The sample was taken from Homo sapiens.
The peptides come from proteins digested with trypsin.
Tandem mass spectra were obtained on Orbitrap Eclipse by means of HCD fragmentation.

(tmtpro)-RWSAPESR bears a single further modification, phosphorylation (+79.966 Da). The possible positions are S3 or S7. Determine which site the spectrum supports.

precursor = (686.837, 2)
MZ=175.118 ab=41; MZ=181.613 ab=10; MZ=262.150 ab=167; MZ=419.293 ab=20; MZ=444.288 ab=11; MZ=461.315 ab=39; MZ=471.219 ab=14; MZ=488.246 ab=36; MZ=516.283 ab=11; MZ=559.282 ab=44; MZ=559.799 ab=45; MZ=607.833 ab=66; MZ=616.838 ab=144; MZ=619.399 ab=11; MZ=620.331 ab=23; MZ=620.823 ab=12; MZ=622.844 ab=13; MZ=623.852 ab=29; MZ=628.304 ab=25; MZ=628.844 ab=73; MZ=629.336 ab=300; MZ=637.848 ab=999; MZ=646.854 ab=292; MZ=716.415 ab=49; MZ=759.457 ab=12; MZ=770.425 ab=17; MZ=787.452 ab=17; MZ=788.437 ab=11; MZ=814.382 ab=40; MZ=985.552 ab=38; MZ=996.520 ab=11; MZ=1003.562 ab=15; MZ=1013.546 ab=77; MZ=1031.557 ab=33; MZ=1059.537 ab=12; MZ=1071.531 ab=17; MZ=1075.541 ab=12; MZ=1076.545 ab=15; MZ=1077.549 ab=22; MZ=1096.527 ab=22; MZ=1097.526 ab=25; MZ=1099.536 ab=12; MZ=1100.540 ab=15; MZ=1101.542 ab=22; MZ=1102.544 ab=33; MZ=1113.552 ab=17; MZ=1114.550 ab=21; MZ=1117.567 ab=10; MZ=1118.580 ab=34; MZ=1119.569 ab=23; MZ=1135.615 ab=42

Looking at y(2) at 262.150, y(4) at 488.246 and y(5) at 559.282, the match is with S3, not with S7. It sits on S3: (tmtpro)-RWS(ph)APESR.

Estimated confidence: near certain, 99%
Marked peaks: 175.118: y(1) | 262.150: y(2) | 488.246: y(4) | 559.282: y(5) | 461.315: b(1) | 471.219: y(4)-NH3 | 628.304: y(6)-H3PO4 | 716.415: b(3)-H3PO4 | 787.452: b(4)-H3PO4 | 1013.546: b(6)-H3PO4 | 619.399: a(2) | 637.848: precursor-H3PO4²⁺